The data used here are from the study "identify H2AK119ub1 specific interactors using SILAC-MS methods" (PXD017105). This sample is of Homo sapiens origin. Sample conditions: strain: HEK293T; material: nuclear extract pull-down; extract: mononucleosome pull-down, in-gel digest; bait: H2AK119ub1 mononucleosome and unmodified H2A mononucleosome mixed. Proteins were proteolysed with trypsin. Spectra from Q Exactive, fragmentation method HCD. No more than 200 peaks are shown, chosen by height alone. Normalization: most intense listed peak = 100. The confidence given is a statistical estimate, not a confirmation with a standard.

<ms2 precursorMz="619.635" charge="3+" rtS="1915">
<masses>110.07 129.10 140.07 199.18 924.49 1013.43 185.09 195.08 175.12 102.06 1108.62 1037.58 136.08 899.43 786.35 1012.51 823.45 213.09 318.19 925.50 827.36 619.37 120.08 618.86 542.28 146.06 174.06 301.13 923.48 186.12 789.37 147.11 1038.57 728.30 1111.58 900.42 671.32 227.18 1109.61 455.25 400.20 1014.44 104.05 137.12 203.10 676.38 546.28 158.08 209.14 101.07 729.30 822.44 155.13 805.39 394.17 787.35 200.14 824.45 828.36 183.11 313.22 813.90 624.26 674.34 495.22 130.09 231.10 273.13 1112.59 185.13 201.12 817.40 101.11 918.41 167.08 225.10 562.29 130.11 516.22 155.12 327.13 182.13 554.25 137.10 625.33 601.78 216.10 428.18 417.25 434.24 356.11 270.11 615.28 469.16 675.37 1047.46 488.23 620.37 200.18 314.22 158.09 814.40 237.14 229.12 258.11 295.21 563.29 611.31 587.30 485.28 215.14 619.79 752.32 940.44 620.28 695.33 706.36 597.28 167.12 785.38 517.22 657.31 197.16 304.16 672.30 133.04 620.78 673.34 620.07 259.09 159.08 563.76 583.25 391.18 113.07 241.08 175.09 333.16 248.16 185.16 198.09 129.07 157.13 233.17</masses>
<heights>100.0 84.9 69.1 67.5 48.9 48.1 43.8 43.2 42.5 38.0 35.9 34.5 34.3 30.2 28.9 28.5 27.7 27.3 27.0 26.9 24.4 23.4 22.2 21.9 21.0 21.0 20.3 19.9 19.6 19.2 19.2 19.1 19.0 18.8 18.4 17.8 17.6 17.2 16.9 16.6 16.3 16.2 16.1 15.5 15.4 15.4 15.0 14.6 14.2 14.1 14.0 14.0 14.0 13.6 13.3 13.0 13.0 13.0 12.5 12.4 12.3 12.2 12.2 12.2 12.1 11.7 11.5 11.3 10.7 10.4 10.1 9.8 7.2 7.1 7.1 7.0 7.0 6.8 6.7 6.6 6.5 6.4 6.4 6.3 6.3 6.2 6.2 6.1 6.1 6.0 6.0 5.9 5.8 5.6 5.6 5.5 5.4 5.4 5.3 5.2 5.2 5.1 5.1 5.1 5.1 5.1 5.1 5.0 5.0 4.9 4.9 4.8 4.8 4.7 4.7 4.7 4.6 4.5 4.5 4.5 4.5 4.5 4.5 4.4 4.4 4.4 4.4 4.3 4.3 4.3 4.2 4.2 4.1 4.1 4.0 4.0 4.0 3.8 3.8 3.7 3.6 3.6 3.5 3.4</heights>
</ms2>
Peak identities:
mz,ion
102.06,a1
110.07,imm. H
136.08,imm. Y
137.12,y1-H2O
155.13,y1
198.09,TGG-H2O internal
203.10,a2
213.09,b2-H2O
216.10,TGG internal
231.10,b2
270.11,b3-H2O
318.19,y2
327.13,b4-H2O
400.20,YHV internal
428.18,b5-H2O
455.25,y3
469.16,DESH internal
542.28,y4
671.32,y5
706.36,y11 2+
728.30,b7-H2O
729.30,b7-H2O iso1
785.38,y13 2+
786.35,y6
787.35,y6 iso1
805.39,y14-NH3 2+
813.90,y14 2+
814.40,y14 2+ iso1
827.36,b8-H2O
899.43,y7
940.44,b9-H2O
1012.51,y8
1111.58,y9
1112.59,y9 iso1
Sequence: ETGGTYHVILDESHYK[Label:13C(6)15N(2)]
Posterior probability: 99%
Could also be: n/a
Mods: a heavy SILAC label on K16 | Share of listed intensity explained: 30% | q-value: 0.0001 | Observed mass: 1855.883 Da | Order not shown by the fragments: E1-T2, G4-T5, Y6-H7